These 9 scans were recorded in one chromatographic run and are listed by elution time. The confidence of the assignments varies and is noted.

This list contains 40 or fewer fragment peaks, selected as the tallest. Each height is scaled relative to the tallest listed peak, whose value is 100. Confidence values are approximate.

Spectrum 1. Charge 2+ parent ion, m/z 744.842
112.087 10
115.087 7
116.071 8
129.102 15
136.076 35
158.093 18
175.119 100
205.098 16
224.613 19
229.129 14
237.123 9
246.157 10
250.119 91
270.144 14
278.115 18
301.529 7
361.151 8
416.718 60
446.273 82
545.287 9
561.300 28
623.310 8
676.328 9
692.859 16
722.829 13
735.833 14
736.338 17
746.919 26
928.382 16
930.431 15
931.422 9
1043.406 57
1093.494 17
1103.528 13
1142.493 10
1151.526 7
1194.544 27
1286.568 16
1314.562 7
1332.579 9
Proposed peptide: [Carbamidomethyl]-GYTYDRDDVTAR - 70%
Explained peaks:
  112.087 imm R-NH3
  136.076 imm Y
  158.093 y1-NH3
  175.119 y1
  229.129 y2-NH3
  246.157 y2
  250.119 a2
  278.115 b2
  361.151 b3-H2O
  416.718 y7^2
  446.273 y4
  561.300 y5
  676.328 y6
  735.833 prec-H2O^2
  736.338 prec-H2O^2+i
  928.382 b7
  930.431 y8-NH3
  1043.406 b8
  1093.494 y9-NH3
  1194.544 y10-NH3
  1286.568 a11
  1314.562 b11

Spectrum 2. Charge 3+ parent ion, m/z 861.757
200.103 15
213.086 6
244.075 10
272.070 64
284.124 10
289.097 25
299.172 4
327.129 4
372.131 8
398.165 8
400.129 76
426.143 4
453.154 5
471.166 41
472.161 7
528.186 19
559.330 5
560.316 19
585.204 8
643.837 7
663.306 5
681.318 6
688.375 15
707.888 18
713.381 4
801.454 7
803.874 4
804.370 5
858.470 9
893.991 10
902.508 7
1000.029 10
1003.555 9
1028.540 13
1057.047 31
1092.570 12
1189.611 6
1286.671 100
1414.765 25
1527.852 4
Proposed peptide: C[Pyro-carbamidomethyl]GAQAGGPDASTIKPGETTIQGQVTR - 70%
Explained peaks:
  200.103 AQ internal
  213.086 PD internal
  244.075 a3
  272.070 b3
  284.124 PDA internal
  299.172 IQG internal
  327.129 GGPD internal
  372.131 a4
  400.129 b4
  453.154 b5-H2O
  471.166 b5
  528.186 b6
  560.316 y5
  585.204 b7
  643.837 y12^2
  688.375 y6
  707.888 y13^2
  801.454 y7
  858.470 y16^2
  893.991 y17^2
  902.508 y8
  1000.029 y19^2
  1003.555 y9
  1028.540 y20^2
  1057.047 y21^2
  1092.570 y22^2
  1189.611 y11
  1286.671 y12
  1414.765 y13
  1527.852 y14

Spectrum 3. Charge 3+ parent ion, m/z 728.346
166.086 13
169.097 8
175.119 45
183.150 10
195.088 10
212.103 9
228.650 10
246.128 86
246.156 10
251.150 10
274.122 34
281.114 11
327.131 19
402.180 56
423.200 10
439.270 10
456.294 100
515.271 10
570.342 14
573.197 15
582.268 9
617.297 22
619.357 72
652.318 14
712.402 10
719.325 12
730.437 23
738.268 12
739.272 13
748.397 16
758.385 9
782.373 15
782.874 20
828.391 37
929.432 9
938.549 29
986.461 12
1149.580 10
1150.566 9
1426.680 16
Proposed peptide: unidentified

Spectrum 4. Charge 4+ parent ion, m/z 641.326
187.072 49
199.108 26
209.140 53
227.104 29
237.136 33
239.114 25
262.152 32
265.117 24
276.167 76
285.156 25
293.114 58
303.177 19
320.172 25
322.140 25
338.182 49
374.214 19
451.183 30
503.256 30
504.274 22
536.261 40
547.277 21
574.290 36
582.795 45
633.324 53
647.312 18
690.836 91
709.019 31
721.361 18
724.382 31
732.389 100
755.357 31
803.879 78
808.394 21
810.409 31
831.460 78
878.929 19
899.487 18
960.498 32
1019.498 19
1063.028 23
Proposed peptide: VTHVPAEAHGDERGALLSFAEAQR via the M+1 peak - 40%
Explained peaks:
  303.177 y2
  320.172 b3-H2O
  338.182 b3
  374.214 y3
  503.256 y4
  574.290 y5
  709.019 y20^3
  721.361 y6
  724.382 y13^2
  755.357 b15-H2O^2
  808.394 y7
  810.409 y15^2
  1063.028 y20^2

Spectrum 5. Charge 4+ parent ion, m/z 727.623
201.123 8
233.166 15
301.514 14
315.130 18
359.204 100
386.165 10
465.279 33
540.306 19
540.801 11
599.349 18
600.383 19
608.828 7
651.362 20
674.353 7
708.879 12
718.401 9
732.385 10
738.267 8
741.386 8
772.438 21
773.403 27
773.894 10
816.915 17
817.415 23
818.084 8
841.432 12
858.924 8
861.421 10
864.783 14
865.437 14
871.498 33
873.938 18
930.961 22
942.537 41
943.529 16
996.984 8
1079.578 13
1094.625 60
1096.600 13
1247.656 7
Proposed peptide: DAQAAIDHLRQQVDEHHAVGDLQALR via the M+1 peak - 90%
Calculated mass: 2905.4543 Da
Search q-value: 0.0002
Explained peaks:
  315.130 b3
  386.165 b4
  540.306 y10^2
  600.383 y5
  608.828 y11^2
  674.353 b12^2
  741.386 y19^3
  772.438 y7
  817.415 y21^3
  864.783 y23^3
  871.498 y8
  942.537 y9
  1079.578 y10

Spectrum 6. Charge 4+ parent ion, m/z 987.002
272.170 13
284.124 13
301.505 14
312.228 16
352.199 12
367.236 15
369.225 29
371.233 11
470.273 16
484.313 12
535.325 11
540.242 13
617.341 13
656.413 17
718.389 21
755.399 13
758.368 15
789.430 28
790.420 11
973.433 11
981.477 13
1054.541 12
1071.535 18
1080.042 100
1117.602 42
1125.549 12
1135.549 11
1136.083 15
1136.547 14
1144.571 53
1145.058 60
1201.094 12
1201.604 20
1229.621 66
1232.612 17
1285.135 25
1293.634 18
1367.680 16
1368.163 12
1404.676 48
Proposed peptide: IVVTASPDAAGQTFQGIEPTATIRN[Deamidated]GDDGSAIATFTPPR via the M+1 peak - 90%
Calculated mass: 3942.9599 Da
Explained peaks:
  272.170 y2
  284.124 PDA internal
  312.228 b3
  352.199 y3-NH3
  369.225 y3
  470.273 y4
  484.313 b5
  540.242 PDAAGQ internal
  617.341 y5
  718.389 y6
  789.430 y7
  1071.535 y21-NH3^2
  1080.042 y21^2
  1117.602 y11
  1135.549 y22-H2O^2
  1144.571 y22^2
  1201.094 y23^2
  1201.604 y23^2+i
  1229.621 y24^2
  1232.612 y12
  1285.135 y25-NH3^2
  1293.634 y25^2
  1404.676 y14

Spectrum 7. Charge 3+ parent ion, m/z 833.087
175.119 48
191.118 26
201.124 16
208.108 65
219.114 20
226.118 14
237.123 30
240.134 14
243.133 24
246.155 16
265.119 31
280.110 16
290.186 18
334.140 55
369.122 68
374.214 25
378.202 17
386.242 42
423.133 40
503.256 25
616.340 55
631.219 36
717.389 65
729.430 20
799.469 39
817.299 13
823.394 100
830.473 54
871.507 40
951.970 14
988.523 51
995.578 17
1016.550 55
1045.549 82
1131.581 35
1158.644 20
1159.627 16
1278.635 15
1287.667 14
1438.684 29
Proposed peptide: AFDLFPMTHHVEC[Carbamidomethyl]VAILEPAAK via the M+1 peak - 30% / AFDNDTGWRIDYQVATAGLARR via the M+1 peak - 25%
The fragments do not clearly separate these candidates.
Explained peaks (top candidate):
  191.118 a2
  201.124 y2-NH3
  219.114 b2
  334.140 b3
  386.242 y4
  951.970 y17^2

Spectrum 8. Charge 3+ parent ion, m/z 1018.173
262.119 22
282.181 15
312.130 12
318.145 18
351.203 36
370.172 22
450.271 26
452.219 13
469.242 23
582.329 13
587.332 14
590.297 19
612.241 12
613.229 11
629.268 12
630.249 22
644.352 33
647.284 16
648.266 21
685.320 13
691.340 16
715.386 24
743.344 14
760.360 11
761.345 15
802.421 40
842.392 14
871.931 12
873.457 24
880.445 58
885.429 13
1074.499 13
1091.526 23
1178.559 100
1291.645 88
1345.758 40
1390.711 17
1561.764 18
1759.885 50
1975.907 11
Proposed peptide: STFNNTIVSITDPTGNVISW[Dioxidation]ASAGHVGFK - 40%
Explained peaks:
  262.119 FN internal
  318.145 b3-H2O
  351.203 y3
  370.172 PTGN internal
  450.271 y4
  469.242 PTGNV internal
  582.329 PTGNVI internal
  587.332 y5
  644.352 y6
  647.284 b6-H2O
  648.266 b6-NH3
  715.386 y7
  760.360 b7-H2O
  761.345 b7-NH3
  802.421 y8
  871.931 y17-NH3^2
  873.457 y9
  880.445 y17^2
  1074.499 y10-NH3
  1091.526 y10
  1178.559 y11
  1291.645 y12
  1561.764 y15
  1759.885 y17

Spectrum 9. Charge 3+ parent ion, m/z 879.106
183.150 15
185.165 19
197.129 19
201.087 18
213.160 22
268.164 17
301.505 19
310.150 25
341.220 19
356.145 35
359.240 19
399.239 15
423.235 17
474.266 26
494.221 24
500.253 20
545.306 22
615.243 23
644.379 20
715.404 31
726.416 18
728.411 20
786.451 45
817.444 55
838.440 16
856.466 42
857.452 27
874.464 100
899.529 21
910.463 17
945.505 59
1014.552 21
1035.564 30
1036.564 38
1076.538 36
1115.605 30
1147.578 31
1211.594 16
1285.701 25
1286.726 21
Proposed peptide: VGLAMGDVLPEEM[Oxidation]QAMAGPLIGMMR via the M+2 peak - 85%
Calculated mass: 2632.2555 Da
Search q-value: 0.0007
Explained peaks:
  268.164 GPL internal
  341.220 b4
  356.145 PEE internal
  494.221 y4
  817.444 y7
  838.440 b9-H2O
  856.466 b9
  857.452 y8-NH3
  874.464 y8
  945.505 y9
  1076.538 y10
  1147.578 y11
  1211.594 b12

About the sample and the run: Sampled organism(s): Streptomyces peucetius subsp. caesius. Protein digestion was performed with trypsin. MS2 spectra: HCD, acquired on Q Exactive HF.